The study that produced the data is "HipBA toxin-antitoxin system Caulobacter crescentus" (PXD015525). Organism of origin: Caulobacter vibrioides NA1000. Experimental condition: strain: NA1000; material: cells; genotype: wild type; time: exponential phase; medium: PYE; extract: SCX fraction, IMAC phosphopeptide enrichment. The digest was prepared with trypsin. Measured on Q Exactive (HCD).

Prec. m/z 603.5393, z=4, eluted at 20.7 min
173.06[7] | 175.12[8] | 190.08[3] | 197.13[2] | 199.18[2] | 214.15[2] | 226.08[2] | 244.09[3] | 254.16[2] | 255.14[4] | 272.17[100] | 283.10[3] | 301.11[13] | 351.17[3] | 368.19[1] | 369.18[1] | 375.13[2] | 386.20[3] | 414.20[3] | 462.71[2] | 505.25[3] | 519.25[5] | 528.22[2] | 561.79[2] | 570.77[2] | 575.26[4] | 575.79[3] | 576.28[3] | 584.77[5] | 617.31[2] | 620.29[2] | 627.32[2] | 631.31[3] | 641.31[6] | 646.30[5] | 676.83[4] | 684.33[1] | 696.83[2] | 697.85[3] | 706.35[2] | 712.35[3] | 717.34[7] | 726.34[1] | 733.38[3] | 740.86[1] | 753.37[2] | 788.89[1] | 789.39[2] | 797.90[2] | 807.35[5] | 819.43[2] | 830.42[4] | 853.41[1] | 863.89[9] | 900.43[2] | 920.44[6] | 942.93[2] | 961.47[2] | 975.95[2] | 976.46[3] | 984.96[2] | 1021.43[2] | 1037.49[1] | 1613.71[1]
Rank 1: GDQIITGYRDHGHMLAAGMDPR
Certainty: 0.99
PTMs: none | Chemical formula: C101H159N33O32S2 | Calculated monoisotopic mass: 2410.1270 Da | Error: +0.4 ppm | Explained intensity: 62% | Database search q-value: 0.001 | Protein: Pyruvate dehydrogenase E1 component subunit alpha (pdhA, A0A0H3C8U6) | Precursor neutral mass: 2410.128 Da
Annotated peaks:
y_2: 272.17
b_3: 301.11
y_15^2: 863.89
y_1: 175.12
y_7: 717.34
b_2: 173.06
y_6: 646.30
y_8: 830.42
y_2-NH3: 255.14
y_5: 575.26
b_3-H2O: 283.10
b_4: 414.20
internal-DQ: 244.09
a_4: 386.20
y_9: 961.47
y_2-H2O: 254.16
internal-AGMD: 375.13
y_17^2: 942.93
b_11-NH3^2: 620.29